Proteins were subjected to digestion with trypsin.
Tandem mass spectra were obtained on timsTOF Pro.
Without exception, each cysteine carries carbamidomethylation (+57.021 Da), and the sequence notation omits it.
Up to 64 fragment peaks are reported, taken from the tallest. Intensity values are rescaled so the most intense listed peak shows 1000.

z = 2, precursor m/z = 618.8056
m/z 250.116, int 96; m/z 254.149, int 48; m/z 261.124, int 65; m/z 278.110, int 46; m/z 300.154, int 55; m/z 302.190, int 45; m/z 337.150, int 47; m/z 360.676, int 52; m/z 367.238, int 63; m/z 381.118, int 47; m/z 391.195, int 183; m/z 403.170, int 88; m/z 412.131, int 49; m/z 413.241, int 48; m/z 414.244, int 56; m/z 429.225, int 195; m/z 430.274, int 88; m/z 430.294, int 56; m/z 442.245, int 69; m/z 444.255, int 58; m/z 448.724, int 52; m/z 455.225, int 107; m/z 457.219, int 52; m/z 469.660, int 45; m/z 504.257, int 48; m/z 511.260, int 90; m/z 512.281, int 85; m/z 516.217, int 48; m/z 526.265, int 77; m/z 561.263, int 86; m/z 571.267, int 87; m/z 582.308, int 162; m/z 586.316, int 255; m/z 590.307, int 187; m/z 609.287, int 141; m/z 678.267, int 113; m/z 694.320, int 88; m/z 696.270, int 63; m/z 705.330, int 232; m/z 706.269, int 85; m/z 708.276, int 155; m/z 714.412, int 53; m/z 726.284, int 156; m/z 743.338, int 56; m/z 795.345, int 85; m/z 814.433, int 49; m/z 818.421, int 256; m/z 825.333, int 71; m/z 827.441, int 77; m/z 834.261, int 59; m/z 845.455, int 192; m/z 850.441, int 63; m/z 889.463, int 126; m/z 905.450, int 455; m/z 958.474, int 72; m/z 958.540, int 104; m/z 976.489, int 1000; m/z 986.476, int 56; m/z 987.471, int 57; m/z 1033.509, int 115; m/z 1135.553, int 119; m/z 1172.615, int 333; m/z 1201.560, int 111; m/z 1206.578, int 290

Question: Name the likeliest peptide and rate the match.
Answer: LM[Oxidation]ASLDCAALR
Est. probability: 0.99

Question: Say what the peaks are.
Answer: 261.124 b2 | 430.274 y4 | 590.307 y5 | 705.330 y6 | 743.338 b7-64 | 818.421 y7 | 905.450 y8 | 958.474 y9-18 | 976.489 y9

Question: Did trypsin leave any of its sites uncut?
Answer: No missed sites.